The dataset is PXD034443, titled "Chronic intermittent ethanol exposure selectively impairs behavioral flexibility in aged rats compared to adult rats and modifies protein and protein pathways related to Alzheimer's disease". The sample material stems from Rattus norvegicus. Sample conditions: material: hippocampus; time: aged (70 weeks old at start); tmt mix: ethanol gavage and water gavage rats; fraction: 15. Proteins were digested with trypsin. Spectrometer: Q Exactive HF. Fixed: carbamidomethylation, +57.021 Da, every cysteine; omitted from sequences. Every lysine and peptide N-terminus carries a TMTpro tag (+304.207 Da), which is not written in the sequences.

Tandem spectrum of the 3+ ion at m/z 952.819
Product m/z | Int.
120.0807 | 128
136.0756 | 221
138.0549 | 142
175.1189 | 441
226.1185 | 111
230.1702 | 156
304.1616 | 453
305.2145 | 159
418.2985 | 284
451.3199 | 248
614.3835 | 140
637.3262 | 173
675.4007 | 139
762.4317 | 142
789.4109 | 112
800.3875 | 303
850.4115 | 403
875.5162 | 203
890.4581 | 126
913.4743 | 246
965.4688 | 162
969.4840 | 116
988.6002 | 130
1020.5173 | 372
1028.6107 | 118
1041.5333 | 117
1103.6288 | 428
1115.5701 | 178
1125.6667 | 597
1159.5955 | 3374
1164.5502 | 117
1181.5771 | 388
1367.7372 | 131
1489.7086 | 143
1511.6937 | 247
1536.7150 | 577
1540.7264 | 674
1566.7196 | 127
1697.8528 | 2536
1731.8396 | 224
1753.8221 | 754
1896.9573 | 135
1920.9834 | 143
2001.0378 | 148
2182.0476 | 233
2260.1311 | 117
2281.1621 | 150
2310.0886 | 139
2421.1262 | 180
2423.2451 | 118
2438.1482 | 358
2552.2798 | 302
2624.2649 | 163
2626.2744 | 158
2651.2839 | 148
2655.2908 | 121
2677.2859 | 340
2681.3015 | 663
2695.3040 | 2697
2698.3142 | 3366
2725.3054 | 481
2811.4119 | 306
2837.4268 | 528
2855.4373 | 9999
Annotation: 175.1189 y1+, 304.1616 y2+, 305.2145 cleaved tag, 418.2985 b1+, 675.4007 b3+, 762.4317 b4+, 789.4109 y7+, 875.5162 b5+, 890.4581 y8+, 988.6002 b6+, 1103.6288 b7+, 1159.5955 y11+, 1367.7372 b9+, 1489.7086 y15+, 1697.8528 b13+, 1753.8221 y17+, 2182.0476 y21+, 2421.1262 y23-H2O+
Candidate sequences:
- IQESLIDLEGSADPTATLTAAEER + a sodium ion in place of a proton (+21.982 Da) (site open) - 90%